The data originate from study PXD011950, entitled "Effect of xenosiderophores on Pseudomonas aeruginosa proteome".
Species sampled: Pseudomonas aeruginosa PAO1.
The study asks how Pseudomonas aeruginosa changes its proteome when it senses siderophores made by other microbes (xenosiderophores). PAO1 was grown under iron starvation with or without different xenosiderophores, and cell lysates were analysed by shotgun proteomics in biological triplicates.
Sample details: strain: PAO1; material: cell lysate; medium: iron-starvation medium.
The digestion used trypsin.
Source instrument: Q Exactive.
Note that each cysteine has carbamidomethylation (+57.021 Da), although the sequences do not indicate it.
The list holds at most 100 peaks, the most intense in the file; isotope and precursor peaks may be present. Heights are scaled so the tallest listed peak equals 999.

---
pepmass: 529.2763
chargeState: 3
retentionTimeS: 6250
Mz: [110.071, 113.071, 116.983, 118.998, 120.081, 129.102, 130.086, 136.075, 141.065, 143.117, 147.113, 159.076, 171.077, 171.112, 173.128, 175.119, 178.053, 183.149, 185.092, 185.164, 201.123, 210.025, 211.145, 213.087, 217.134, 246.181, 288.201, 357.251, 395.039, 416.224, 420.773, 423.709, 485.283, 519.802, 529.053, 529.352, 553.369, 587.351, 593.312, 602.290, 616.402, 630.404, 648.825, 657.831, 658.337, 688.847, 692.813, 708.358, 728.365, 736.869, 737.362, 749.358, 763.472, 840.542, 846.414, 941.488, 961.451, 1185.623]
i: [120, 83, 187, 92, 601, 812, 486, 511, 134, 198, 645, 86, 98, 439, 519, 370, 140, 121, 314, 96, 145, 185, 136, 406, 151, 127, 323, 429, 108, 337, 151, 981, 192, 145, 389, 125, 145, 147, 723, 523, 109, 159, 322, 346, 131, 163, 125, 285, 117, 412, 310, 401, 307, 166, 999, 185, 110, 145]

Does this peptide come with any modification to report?
Modifications to report: none.

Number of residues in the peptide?
14 residues.

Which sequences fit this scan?
LGTEGSDYFKELVK (secure, 99%)

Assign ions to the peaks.
m/z 120.081: imm F
m/z 129.102: y1-H2O
m/z 130.086: y1-NH3
m/z 136.075: imm Y
m/z 143.117: a2
m/z 147.113: y1
m/z 171.112: b2
m/z 246.181: y2
m/z 593.312: y10 2+
m/z 616.402: y5
m/z 648.825: y11-H2O 2+
m/z 657.831: y11 2+
m/z 658.337: y11 2+ isotope
m/z 708.358: y12 2+
m/z 736.869: y13 2+
m/z 763.472: y6
m/z 1185.623: y10

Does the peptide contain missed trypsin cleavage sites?
No cut occurred after K10, so the count is 1.

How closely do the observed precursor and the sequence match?
Expected m/z 529.2751; deviation +2.2 ppm.

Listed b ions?
b2.